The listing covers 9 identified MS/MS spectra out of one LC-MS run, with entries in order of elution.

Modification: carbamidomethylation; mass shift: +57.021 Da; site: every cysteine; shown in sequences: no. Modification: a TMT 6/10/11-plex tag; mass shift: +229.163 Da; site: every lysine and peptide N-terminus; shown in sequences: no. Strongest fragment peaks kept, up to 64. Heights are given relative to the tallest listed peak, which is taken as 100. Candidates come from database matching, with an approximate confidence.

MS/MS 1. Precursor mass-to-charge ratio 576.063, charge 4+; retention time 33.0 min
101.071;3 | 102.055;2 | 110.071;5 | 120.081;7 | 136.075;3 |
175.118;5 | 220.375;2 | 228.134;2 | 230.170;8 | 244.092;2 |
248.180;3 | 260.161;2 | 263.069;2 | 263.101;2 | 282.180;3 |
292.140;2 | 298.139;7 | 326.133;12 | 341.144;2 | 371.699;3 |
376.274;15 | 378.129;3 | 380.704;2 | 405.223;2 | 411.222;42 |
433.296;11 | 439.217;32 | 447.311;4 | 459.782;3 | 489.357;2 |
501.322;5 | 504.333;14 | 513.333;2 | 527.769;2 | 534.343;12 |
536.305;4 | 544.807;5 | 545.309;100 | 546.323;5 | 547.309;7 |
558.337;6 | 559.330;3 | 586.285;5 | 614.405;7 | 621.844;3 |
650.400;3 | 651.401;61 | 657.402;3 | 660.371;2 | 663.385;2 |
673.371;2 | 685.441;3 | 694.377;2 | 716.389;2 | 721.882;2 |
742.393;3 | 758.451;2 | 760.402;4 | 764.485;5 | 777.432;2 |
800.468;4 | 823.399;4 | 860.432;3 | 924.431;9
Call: ETVNSVAEGGANAVLM[Oxidation]HK
Estimated probability: 90%
Close rivals: none
Formula: C92[13C]8H167N25[15N]2O32S | Matched intensity: 11% | Backbone bonds with an ion: 8 of 17 | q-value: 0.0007 | Neutral mass: 2300.223 Da | Residues whose order the peaks leave open: E1-V3, A7-E8, G9-L15
Interpreted peaks: {"imm(E)": 102.055, "imm(H)": 110.071, "intact tag": 230.170, "y1": 376.274, "y2": 513.333, "b3": 559.330, "y10++": 621.844, "y3": 660.371, "b4": 673.371, "y12++": 721.882, "b5-H2O": 742.393, "b5": 760.402}

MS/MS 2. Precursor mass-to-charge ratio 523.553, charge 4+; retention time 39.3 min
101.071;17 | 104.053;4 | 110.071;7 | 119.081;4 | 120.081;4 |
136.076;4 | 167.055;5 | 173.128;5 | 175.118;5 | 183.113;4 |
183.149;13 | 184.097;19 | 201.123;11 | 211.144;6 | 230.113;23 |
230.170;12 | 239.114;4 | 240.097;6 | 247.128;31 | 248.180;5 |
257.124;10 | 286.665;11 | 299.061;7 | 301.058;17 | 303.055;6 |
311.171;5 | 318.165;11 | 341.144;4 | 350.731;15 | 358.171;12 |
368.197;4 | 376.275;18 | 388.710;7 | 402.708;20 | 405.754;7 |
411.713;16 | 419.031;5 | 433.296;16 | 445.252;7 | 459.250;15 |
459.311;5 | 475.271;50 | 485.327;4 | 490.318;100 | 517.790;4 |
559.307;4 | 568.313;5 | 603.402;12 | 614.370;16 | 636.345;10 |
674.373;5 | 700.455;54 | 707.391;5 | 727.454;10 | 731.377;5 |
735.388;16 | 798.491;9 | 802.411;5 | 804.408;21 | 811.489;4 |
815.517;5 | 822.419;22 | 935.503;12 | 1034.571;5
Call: STGPYSLVTQQPLGGK
Estimated probability: 99%
Close rivals: none
Formula: C88[13C]8H157N21[15N]2O28 | Matched intensity: 59% | Backbone bonds with an ion: 10 of 15 | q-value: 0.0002 | Neutral mass: 2090.183 Da | Residues whose order the peaks leave open: S1-G3, P4-Y5, T9-Q11
Interpreted peaks: {"imm(Q)": 101.071, "imm(Y)": 136.076, "int. SL-CO": 173.128, "int. SL-H2O": 183.113, "int. PL-CO": 183.149, "int. SL": 201.123, "int. PL": 211.144, "int. TQ": 230.113, "intact tag": 230.170, "int. QQ": 257.124, "y5++": 350.731, "int. TQQ": 358.171, "y1": 376.275, "y2": 433.296, "b3": 475.271, "y3": 490.318, "y4": 603.402, "y5": 700.455, "a5": 707.391, "b5": 735.388, "b6-H2O": 804.408, "y6-NH3": 811.489, "b6": 822.419, "b7": 935.503, "b8": 1034.571}

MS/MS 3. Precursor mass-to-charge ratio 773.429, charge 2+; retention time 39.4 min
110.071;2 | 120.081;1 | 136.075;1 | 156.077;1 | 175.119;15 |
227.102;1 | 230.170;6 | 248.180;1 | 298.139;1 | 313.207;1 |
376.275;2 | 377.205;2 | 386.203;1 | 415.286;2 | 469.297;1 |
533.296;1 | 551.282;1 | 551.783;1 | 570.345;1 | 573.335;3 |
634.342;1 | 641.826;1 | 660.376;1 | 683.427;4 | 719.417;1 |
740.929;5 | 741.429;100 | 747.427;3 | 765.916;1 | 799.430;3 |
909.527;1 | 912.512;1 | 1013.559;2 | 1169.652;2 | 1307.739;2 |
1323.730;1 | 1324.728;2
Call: M[Oxidation]GVTIPEAVLDR
Estimated probability: 99%
Close rivals: none
Formula: C64[13C]4H117N16[15N]O21S | Matched intensity: 84% | Backbone bonds with an ion: 6 of 11 | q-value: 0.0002 | Neutral mass: 1544.843 Da | Residues whose order the peaks leave open: G2-V3, P6-E7, A8-D11
Interpreted peaks: {"y1": 175.119, "intact tag": 230.170, "b1": 377.205, "y3-NH3": 386.203, "b3-CH4SO": 469.297, "b3": 533.296, "b4-CH4SO": 570.345, "y5": 573.335, "b4": 634.342, "b5-CH4SO": 683.427, "prec-CH4SO++": 741.429, "b5": 747.427, "y7": 799.430, "b7-CH4SO": 909.527, "y8": 912.512, "y9": 1013.559, "y11": 1169.652, "b11-CH4SO": 1307.739}

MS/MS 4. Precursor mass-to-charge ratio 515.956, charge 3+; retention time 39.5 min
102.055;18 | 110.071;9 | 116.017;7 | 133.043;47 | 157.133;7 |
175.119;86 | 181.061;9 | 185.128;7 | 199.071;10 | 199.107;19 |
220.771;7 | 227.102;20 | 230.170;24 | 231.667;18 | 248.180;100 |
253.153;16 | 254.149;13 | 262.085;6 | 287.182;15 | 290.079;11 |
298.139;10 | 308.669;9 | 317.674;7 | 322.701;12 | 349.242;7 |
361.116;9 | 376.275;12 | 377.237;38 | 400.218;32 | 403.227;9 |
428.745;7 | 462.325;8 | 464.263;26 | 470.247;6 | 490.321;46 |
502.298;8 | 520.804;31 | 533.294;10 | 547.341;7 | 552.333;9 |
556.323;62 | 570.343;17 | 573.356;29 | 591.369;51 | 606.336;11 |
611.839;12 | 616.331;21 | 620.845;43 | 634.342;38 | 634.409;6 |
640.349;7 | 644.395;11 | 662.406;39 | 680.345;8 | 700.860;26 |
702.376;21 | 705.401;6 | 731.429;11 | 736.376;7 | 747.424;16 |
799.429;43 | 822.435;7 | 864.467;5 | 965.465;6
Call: M[Oxidation]GVTIPEAVLDR
Estimated probability: 99%
Close rivals: none
Formula: C64[13C]4H117N16[15N]O21S | Matched intensity: 28% | Backbone bonds with an ion: 7 of 11 | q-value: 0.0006 | Neutral mass: 1544.846 Da | Residues whose order the peaks leave open: M1-V3, E7-A8, L10-D11
Interpreted peaks: {"imm(E)": 102.055, "y1": 175.119, "intact tag": 230.170, "int. PEA": 298.139, "y7++": 400.218, "y3": 403.227, "y4": 502.298, "b3": 533.294, "b4-CH4SO": 570.343, "b4-H2O": 616.331, "b4": 634.342, "y6": 702.376, "b5": 747.424, "y7": 799.429}

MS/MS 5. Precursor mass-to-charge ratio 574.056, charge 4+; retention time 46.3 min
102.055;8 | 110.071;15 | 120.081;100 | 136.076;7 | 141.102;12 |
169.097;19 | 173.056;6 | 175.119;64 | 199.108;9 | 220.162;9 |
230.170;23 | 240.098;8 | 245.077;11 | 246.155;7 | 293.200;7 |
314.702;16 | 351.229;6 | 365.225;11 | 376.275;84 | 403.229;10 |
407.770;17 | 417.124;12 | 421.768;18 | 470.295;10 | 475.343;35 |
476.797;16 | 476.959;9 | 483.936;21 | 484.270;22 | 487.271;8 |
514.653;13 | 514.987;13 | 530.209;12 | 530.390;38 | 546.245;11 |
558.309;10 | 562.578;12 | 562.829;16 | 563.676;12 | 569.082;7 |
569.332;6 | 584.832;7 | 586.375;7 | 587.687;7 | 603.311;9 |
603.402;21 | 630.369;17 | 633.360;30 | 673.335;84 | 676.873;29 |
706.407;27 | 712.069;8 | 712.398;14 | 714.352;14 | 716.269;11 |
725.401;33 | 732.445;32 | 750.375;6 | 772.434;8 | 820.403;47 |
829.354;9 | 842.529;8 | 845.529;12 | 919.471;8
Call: EAGADFVGDEDLIEQVK
Estimated probability: 99%
Close rivals: none
Formula: C95[13C]8H163N21[15N]2O35 | Matched intensity: 41% | Backbone bonds with an ion: 10 of 16 | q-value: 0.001 | Neutral mass: 2292.195 Da | Residues whose order the peaks leave open: E1-G3, G8-L12
Interpreted peaks: {"imm(E)": 102.055, "imm(F)": 120.081, "intact tag": 230.170, "y1": 376.275, "int. GDED": 417.124, "y2": 475.343, "b3": 487.271, "b4": 558.309, "y3-NH3": 586.375, "y3": 603.402, "b5": 673.335, "y4": 732.445, "b6": 820.403, "y5": 845.529, "b7": 919.471}

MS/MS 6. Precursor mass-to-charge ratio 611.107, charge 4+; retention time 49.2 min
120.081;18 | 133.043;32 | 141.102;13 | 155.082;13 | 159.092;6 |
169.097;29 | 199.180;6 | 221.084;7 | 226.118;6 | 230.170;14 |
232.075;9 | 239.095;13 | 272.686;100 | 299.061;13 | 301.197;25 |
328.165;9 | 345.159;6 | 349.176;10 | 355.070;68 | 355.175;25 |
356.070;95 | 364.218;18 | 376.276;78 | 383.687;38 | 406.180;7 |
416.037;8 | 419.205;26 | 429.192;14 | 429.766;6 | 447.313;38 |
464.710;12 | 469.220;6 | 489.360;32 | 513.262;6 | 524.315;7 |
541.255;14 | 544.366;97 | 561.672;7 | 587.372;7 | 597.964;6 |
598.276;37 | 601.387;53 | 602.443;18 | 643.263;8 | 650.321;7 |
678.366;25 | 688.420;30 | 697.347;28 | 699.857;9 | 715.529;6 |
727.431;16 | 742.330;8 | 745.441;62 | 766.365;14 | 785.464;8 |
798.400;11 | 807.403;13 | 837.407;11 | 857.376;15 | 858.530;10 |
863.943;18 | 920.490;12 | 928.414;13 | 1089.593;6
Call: TDEPLDRDQVQSLLLLK
Estimated probability: 90%
Close rivals: none
Formula: C102[13C]8H187N25[15N]2O34 | Matched intensity: 16% | Backbone bonds with an ion: 7 of 16 | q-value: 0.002 | Neutral mass: 2440.399 Da | Residues whose order the peaks leave open: T1-Q9, Q11-S12
Interpreted peaks: {"intact tag": 230.170, "y1": 376.276, "y2": 489.360, "y3": 602.443, "b9++": 650.321, "b10++": 699.857, "y4": 715.529, "b12-H2O++": 798.400, "b12++": 807.403, "b13++": 863.943, "b14++": 920.490}

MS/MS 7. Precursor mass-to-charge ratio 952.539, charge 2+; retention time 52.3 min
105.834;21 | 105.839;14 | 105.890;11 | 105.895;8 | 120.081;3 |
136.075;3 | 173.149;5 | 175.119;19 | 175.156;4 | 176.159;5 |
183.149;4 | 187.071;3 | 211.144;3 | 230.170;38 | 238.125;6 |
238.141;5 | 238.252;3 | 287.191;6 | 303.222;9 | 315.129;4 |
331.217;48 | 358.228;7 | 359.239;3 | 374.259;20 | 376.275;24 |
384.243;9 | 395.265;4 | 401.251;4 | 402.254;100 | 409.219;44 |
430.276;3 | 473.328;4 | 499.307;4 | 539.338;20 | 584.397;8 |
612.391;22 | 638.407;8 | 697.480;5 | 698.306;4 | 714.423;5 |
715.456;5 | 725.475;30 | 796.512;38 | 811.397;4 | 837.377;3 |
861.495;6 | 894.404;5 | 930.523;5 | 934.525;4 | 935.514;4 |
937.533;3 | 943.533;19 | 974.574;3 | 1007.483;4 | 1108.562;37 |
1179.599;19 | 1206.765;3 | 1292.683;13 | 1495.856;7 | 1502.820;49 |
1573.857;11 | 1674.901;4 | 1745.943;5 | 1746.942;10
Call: TAPILAPSLLSSDFSR
Estimated probability: 99%
Close rivals: none
Formula: C83[13C]4H143N20[15N]O26 | Matched intensity: 70% | Backbone bonds with an ion: 10 of 15 | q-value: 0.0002 | Neutral mass: 1903.063 Da | Residues whose order the peaks leave open: P7-L9, S11-D13, F14-S15
Interpreted peaks: {"imm(F)": 120.081, "y1": 175.119, "int. PI-CO": 183.149, "int. PI": 211.144, "intact tag": 230.170, "a1": 303.222, "b1": 331.217, "a2": 374.259, "b2-H2O": 384.243, "int. APIL": 395.265, "b2": 402.254, "y3": 409.219, "b3": 499.307, "a4": 584.397, "b4": 612.391, "a5": 697.480, "y6": 698.306, "b5": 725.475, "b6": 796.512, "y7": 811.397, "prec-H2O++": 943.533, "y10": 1108.562, "y11": 1179.599, "b10": 1206.765, "y12": 1292.683, "b13": 1495.856, "y14": 1502.820, "y15": 1573.857}

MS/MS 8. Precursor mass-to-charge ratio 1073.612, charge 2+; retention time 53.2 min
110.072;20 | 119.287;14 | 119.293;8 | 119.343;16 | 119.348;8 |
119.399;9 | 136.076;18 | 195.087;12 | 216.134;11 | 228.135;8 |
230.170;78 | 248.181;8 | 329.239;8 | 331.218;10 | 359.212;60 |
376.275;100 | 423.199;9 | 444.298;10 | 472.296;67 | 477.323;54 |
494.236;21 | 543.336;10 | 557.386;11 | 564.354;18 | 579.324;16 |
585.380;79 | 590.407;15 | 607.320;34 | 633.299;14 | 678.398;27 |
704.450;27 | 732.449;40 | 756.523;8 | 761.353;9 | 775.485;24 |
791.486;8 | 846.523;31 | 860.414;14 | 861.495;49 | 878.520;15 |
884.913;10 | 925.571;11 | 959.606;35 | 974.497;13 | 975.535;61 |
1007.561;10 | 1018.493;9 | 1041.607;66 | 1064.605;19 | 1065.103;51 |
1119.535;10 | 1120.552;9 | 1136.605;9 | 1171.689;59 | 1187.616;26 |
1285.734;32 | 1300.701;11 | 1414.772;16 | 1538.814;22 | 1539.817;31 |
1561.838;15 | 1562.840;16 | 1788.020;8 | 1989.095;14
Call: ELLFENPDIAANLTK
Estimated probability: 99%
Close rivals: none
Formula: C92[13C]8H162N20[15N]2O29 | Matched intensity: 68% | Backbone bonds with an ion: 13 of 14 | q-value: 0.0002 | Neutral mass: 2145.209 Da | Residues whose order the peaks leave open: P7-D8
Interpreted peaks: {"int. NL": 228.135, "intact tag": 230.170, "a1": 331.218, "b1": 359.212, "y1": 376.275, "a2": 444.298, "b2": 472.296, "y2": 477.323, "a3": 557.386, "b3": 585.380, "y3": 590.407, "y4": 704.450, "b4": 732.449, "y5": 775.485, "y6": 846.523, "b5": 861.495, "y7": 959.606, "b6": 975.535, "prec-H2O++": 1064.605, "prec-NH3++": 1065.103, "y9": 1171.689, "b8": 1187.616, "y10": 1285.734, "b9": 1300.701, "y11": 1414.772, "b12-H2O": 1538.814, "b12-H2O M+1": 1539.817, "y12": 1561.838, "y12 M+1": 1562.840, "y14": 1788.020}

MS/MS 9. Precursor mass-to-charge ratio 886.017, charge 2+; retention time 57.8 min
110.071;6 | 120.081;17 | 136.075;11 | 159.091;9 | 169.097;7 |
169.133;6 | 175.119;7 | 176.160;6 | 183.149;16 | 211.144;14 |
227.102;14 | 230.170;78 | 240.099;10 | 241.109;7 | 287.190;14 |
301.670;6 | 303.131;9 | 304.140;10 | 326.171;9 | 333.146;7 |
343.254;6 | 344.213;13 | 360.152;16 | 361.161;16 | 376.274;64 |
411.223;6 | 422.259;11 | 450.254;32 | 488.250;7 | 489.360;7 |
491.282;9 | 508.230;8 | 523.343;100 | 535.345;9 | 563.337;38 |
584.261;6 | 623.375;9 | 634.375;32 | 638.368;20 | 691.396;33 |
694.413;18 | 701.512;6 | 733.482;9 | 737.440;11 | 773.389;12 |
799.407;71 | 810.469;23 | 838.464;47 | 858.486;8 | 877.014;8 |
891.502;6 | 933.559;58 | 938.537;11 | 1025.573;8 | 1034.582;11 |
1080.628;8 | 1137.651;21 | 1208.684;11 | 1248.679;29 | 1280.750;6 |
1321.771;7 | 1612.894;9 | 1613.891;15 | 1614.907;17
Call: GYLAGFPVVDFK
Estimated probability: 99%
Close rivals: none
Formula: C81[13C]8H133N15[15N]2O20 | Matched intensity: 62% | Backbone bonds with an ion: 10 of 11 | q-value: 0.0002 | Neutral mass: 1770.019 Da | Residues whose order the peaks leave open: P7-V8
Interpreted peaks: {"imm(F)": 120.081, "imm(Y)": 136.075, "intact tag": 230.170, "b1": 287.190, "y1": 376.274, "int. PVVD": 411.223, "a2": 422.259, "b2": 450.254, "y2": 523.343, "a3": 535.345, "b3": 563.337, "b4": 634.375, "y3": 638.368, "b5": 691.396, "y4": 737.440, "a6": 810.469, "b6": 838.464, "prec-H2O++": 877.014, "y6": 933.559, "b8": 1034.582, "y7": 1080.628, "y8": 1137.651, "y9": 1208.684, "b10": 1248.679, "y10": 1321.771}

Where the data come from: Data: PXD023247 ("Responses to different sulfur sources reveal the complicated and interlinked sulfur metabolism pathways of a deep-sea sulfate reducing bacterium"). The sample was sourced from Oceanidesulfovibrio marinus. Conditions of this sample: run type: fraction series; strain: CS1; material: cells. Enzyme used for proteolysis: trypsin. For these measurements the instrument was Q Exactive Plus and fragmentation was done by HCD.